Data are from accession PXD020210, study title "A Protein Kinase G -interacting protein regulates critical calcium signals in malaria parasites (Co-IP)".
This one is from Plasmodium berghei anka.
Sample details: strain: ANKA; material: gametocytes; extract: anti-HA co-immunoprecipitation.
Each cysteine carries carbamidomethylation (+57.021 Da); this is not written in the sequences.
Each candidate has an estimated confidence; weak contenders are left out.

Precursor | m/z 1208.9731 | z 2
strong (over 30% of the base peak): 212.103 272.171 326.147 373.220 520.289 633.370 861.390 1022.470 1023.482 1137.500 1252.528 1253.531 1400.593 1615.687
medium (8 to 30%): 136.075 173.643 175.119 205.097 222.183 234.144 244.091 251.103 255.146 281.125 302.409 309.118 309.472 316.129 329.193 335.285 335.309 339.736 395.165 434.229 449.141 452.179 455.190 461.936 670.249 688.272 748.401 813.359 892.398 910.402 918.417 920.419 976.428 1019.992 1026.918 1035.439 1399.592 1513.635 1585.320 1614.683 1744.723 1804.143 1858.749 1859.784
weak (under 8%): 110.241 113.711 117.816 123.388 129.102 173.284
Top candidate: YST(+79.97)QNETNFDDNCDLFTPR
Confidence: fairly confident
Other contenders: YSTQNET(+79.97)NFDDNCDLFTPR [doubtful]
The site of the modification is ambiguous.
Modified residues: phosphorylation on T3
Formula: C98H142N27O41PS
Calculated mass: 2415.9315 Da
Precursor error: +0.1 ppm
Bonds covered: 13 of 18
Fragment annotation, assuming the first: 175.12 -> y1 | 272.17 -> y2 | 373.22 -> y3 | 520.29 -> y4 | 633.37 -> y5 | 748.40 -> y6 | 1022.47 -> y8 | 1137.50 -> y9 | 1252.53 -> y10 | 1399.59 -> y11 | 1513.64 -> y12 | 1614.68 -> y13 | 251.10 -> b2 | 255.15 -> y2-NH3 | 244.09 -> internal-NE | 136.08 -> imm Y | 1023.48 -> y8 13C | 1253.53 -> y10 13C